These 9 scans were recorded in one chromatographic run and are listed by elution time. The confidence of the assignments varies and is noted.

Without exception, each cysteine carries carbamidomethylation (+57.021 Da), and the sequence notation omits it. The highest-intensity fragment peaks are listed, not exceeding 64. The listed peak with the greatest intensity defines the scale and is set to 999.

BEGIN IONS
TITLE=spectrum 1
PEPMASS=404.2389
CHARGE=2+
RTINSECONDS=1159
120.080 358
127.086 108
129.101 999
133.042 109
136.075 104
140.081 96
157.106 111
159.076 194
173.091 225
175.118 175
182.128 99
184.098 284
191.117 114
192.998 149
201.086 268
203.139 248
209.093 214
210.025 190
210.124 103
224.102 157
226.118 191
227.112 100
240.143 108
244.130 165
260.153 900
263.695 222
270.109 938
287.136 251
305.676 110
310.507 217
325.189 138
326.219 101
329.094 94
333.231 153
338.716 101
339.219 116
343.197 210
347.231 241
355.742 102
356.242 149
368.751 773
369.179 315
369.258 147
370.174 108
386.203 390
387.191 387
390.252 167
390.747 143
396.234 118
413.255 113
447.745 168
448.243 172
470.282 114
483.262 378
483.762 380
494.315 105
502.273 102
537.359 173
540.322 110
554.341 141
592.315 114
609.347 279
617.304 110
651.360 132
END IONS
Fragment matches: no assignments
Best candidate: no peptide assigned

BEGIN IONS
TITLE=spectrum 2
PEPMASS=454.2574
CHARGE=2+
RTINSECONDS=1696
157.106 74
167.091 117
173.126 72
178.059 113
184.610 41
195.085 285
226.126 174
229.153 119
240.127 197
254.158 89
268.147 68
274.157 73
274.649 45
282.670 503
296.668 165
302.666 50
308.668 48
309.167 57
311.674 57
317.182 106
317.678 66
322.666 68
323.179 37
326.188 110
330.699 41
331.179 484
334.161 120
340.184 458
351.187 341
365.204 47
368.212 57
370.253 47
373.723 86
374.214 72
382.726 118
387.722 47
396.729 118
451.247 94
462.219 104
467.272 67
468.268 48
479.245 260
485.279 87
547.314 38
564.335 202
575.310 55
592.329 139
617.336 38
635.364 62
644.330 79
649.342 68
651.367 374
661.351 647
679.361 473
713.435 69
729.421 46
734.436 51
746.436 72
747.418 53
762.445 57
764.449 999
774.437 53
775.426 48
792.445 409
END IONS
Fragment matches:
y2 +LP	229.153
y6	713.435
b2 +GH	195.085
b3 +R	351.187
b4 +Q	479.245
b4++	240.127
b5 +L	592.329
b5++	296.668
b6 +S	679.361
b6++	340.184
b7 +L	792.445
b7++	396.729
b3-NH3	334.161
b4-NH3	462.219
b5-NH3	575.310
b6-H2O	661.351
b6-H2O++	331.179
b7-H2O	774.437
b7-NH3	775.426
b7-H2O++	387.722
a2	167.091
a5	564.335
a6	651.367
a7	764.449
int RQLS	485.279
Best candidate: GHRQLSLP
Estimated probability: 90%
Other candidates: none found
Precursor error: -3.6 ppm
Residues the ladder does not order: G1-H2

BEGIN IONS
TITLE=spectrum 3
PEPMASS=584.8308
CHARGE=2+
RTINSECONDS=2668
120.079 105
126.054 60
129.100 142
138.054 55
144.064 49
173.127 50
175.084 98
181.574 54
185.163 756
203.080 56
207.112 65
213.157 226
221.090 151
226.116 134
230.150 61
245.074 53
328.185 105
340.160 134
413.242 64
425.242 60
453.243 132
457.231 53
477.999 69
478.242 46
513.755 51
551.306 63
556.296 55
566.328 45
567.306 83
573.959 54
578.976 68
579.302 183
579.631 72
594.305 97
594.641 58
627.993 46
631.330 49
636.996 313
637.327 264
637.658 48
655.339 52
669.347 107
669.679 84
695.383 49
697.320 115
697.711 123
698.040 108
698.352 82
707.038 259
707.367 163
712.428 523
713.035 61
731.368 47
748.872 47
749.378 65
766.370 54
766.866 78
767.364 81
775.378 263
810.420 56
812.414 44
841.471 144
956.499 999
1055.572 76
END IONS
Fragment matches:
y6	712.428
y7 +E	841.471
y8 +D	956.499
y9 +V	1055.572
b2 +LV	213.157
b3 +D	328.185
b4 +E	457.231
y1-H2O	129.100
a2	185.163
int PQN	340.160
int PQNL	453.243
int PQNLI	566.328
Best candidate: LVDEPQNLIK
Estimated probability: 90%
Other candidates: none found
Precursor error: -2.5 ppm
Residues the ladder does not order: P5-K10

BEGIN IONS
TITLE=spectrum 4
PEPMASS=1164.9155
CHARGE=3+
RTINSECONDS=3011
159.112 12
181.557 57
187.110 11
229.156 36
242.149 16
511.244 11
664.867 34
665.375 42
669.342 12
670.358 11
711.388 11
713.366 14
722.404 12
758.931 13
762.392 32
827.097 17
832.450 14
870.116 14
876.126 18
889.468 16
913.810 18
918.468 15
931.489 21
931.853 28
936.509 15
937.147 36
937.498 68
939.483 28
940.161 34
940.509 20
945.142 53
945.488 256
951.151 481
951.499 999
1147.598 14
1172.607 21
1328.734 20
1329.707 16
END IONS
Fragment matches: no assignments
Best candidate: no reliable match

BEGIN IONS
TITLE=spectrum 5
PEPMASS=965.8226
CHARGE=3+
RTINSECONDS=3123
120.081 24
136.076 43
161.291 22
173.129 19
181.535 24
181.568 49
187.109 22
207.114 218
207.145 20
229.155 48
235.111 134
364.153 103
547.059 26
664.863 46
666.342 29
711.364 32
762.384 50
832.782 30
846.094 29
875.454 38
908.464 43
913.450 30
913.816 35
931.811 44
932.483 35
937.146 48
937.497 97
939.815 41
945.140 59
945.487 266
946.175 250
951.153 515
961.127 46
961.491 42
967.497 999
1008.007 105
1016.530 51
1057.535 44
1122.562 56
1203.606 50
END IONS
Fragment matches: no assignments
Best candidate: unassigned

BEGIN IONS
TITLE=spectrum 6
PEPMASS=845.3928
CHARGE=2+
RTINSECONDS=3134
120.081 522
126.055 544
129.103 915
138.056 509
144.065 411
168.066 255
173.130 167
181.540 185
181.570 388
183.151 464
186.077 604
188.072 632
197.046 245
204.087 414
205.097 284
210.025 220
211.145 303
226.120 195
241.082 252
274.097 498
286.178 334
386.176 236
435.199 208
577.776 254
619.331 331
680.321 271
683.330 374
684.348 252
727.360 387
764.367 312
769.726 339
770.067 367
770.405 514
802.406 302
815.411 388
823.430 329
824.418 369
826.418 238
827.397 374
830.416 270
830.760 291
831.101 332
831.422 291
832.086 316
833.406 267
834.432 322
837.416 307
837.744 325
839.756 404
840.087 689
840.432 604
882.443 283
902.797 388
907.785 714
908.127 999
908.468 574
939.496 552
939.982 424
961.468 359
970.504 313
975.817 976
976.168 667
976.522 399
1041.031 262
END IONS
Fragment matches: no assignments
Best candidate: not identified

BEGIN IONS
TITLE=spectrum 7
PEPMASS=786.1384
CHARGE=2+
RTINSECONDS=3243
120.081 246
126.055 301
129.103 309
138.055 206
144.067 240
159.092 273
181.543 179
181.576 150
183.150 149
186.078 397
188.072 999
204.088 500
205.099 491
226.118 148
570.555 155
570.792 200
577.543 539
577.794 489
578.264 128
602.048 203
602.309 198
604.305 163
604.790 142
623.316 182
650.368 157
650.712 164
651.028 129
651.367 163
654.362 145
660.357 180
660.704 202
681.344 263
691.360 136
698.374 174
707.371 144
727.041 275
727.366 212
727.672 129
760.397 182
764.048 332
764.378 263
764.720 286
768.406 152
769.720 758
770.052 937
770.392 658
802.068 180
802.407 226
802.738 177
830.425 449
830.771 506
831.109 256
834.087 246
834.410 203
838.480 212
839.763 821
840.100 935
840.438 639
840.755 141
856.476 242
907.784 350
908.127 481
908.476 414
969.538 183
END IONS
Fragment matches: no assignments
Best candidate: no reliable match

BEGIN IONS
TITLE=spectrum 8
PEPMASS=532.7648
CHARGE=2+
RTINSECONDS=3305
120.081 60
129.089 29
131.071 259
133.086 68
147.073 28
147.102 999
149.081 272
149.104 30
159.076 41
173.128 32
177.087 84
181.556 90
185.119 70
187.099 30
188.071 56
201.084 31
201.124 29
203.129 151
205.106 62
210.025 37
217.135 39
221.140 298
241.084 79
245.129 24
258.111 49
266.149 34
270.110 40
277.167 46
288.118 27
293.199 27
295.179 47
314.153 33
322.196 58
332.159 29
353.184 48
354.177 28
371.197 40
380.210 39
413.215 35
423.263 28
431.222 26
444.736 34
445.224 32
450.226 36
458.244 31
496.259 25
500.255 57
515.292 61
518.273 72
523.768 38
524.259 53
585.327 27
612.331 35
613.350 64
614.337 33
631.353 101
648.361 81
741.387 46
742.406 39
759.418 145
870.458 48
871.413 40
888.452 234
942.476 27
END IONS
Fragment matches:
y2 +AS	177.087
b2 +FP	245.129
b3 +S	332.159
b4 +V	431.222
b6 +SL	631.353
b7 +Q	759.418
b8 +E	888.452
y2-H2O	159.076
y3-H2O	288.118
b3-H2O	314.153
b4-H2O	413.215
b5-H2O	500.255
b7-H2O	741.387
b8-NH3	871.413
b9-NH3	942.476
a2	217.135
precursor-H2O++	523.768
precursor-NH3++	524.259
F immonium	120.081
Best candidate: FPSVSLQEAS
Estimated probability: 95%
Other candidates: none found
Precursor error: -3.3 ppm
Residues the ladder does not order: F1-P2, S5-L6, A9-S10

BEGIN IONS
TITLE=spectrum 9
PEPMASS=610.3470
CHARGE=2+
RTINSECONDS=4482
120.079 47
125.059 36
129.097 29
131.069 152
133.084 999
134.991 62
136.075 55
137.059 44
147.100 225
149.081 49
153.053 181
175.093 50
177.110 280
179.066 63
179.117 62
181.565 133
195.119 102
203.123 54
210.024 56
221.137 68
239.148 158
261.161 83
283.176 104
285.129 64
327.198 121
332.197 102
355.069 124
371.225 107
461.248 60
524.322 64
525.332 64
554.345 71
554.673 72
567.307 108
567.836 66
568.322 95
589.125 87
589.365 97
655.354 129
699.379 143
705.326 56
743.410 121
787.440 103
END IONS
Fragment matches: no assignments
Best candidate: unassigned

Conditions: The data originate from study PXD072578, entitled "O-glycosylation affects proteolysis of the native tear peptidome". The origin of the sample is Homo sapiens. Sample details: material: tear fluid; extract: endogenous peptides (10 kDa filtrate). No protease was added before measurement. MS instrument: Orbitrap Eclipse | fragmentation: HCD.